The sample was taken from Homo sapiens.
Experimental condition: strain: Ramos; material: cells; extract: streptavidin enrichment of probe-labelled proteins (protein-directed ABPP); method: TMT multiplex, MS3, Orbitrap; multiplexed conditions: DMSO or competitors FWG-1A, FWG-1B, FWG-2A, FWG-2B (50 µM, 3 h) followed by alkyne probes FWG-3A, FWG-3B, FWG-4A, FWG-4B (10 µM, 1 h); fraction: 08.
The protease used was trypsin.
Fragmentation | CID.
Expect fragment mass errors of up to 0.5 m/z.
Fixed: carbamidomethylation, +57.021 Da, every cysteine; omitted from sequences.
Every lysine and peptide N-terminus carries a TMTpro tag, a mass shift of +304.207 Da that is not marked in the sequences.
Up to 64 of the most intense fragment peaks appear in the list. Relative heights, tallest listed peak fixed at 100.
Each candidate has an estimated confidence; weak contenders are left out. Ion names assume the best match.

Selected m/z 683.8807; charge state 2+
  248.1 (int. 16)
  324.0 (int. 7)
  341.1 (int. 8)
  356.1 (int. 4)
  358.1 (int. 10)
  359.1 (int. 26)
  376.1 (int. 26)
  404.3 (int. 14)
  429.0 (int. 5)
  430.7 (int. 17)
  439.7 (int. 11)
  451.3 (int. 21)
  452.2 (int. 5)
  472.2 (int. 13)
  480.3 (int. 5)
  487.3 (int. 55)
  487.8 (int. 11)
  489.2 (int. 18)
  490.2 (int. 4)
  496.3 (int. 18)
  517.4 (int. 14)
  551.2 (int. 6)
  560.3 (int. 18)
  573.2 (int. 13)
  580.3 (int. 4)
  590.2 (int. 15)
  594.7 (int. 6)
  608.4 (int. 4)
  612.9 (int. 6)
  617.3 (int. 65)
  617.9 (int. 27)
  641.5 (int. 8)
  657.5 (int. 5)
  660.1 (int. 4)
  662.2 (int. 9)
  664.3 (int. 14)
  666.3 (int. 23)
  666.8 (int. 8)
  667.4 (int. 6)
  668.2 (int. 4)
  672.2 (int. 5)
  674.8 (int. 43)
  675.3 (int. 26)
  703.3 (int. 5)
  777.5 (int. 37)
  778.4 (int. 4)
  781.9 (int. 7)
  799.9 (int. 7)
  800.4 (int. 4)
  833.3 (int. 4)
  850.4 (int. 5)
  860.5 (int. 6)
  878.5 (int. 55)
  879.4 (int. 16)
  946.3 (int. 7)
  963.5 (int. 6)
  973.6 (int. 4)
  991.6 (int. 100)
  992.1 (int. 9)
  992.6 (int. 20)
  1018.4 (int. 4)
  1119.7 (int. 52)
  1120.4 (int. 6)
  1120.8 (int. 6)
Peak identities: y2+ at 248.1 | y3-H2O+ at 358.1 | y3-NH3+ at 359.1 | y3+ at 376.1 | b1+ at 404.3 | y4-NH3+ at 472.2 | y4+ at 489.2 | y4+ isotope at 490.2 | b2+ at 517.4 | y5-NH3+ at 573.2 | y5+ at 590.2 | b3+ at 664.3 | precursor-H2O++ at 674.8 | y6+ at 703.3 | b4+ at 777.5 | b4+ isotope at 778.4 | y7-NH3+ at 833.3 | y7+ at 850.4 | b5-H2O+ at 860.5 | b5+ at 878.5 | b5+ isotope at 879.4 | y8+ at 963.5 | b6-H2O+ at 973.6 | b6+ at 991.6 | b7+ at 1119.7
Candidates, best first: {"VLM[Oxidation]LTLQND": "firm"}
PTMs: oxidation on M3 | Mass error: -2.2 ppm | Explained intensity: 53% | Bond coverage: 7 of 8 | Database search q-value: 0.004 | Cleavage: one end was not made by the enzyme | Order taken from the database: N8-D9